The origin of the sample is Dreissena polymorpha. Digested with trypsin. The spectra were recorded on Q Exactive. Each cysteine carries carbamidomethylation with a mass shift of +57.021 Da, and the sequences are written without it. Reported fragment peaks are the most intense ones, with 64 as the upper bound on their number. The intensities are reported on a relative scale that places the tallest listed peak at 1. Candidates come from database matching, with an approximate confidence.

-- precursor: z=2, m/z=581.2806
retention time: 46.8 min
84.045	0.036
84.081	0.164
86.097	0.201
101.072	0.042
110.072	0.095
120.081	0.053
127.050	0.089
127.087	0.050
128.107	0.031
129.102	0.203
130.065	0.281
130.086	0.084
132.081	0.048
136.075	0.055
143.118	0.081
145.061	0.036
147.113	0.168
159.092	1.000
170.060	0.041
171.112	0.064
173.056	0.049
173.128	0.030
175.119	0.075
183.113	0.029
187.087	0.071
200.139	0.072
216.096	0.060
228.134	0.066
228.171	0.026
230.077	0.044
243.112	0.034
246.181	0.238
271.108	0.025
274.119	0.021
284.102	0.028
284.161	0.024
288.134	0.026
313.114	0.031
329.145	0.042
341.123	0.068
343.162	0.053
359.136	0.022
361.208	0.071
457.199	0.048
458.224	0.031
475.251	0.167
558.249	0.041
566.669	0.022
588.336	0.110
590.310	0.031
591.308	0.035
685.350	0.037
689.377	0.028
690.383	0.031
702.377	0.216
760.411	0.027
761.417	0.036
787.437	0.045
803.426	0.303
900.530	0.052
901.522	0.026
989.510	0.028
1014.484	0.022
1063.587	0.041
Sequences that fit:
#1 (carb)-EWTVDVQNK 85%
Cleavages seen: 4 of 8
Order taken from the database: V4-N8
Fragment ions:
mz,ion
84.045,imm(E-H2O)
84.081,imm(K-NH3)
101.072,imm(Q)
129.102,y1-H2O
130.086,y1-NH3
145.061,a1
147.113,y1
159.092,imm(W)
173.056,b1
341.123,b2-H2O
343.162,internal DVQ
359.136,b2
685.350,y6-NH3
702.377,y6
803.426,y7
989.510,y8